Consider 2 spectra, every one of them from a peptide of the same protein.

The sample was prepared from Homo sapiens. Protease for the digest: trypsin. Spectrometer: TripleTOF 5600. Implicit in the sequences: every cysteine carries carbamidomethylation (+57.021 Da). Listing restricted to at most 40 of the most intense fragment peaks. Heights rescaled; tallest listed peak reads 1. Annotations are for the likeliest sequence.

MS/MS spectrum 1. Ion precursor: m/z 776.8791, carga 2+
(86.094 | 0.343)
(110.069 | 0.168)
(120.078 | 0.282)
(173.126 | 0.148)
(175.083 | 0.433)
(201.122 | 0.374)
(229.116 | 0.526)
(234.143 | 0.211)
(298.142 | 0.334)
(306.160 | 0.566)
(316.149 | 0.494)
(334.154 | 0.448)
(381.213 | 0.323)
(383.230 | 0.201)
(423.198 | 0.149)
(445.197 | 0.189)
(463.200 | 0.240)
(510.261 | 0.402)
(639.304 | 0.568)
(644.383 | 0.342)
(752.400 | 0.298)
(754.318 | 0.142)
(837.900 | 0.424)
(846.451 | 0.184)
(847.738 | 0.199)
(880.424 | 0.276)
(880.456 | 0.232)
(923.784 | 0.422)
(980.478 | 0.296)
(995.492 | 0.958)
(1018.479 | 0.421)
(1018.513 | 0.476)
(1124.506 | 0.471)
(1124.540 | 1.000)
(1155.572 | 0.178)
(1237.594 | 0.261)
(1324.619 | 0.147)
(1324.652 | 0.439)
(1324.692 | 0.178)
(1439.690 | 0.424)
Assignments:
mz,ion
639.304,y5
229.116,b2
316.149,b3
1124.506,y9
510.261,y4
201.122,a2
86.094,Imm-L/I
298.142,b3-H2O
381.213,y3
120.078,Imm-F
1237.594,y10
880.456,y7
234.143,y2
1324.619,y11
Proposed peptides:
  IDSLEDQIEEFSK: confident

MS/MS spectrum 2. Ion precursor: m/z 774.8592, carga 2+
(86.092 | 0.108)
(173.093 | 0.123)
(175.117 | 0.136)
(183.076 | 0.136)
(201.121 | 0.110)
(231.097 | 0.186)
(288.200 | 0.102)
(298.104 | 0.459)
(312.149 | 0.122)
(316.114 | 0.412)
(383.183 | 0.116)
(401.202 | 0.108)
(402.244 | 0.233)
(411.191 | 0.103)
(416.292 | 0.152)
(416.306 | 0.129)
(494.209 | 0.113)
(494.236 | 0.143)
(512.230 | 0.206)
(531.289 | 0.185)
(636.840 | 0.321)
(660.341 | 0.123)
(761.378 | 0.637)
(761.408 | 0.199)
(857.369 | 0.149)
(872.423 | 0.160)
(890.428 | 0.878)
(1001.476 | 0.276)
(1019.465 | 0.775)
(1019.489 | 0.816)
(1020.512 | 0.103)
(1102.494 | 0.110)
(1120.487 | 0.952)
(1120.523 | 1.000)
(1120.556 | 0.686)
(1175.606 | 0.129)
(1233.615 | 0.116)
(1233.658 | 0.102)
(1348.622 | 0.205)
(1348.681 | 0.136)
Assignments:
mz,ion
1120.523,y9
890.428,y7
1019.465,y8
761.378,y6
298.104,b3-H2O
316.114,b3
402.244,y3
512.230,b5-H2O
1348.622,y11
231.097,internal TE
531.289,y4
872.423,y7-H2O
183.076,b2-H2O
175.117,y1
660.341,y5
173.093,a2
1233.615,y10
1102.494,y9-H2O
401.202,internal ADLT
411.191,b4-H2O
288.200,y2
Proposed peptides:
  EADLTEETEENLR: confident

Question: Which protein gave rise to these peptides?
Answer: LINE-1 type transposase domain-containing protein 1 (L1TD1, Q5T7N2).

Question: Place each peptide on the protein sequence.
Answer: EADLTEETEENLR (606-618), IDSLEDQIEEFSK (663-675).

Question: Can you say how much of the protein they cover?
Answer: 3% coverage, from 26 of 865 residues.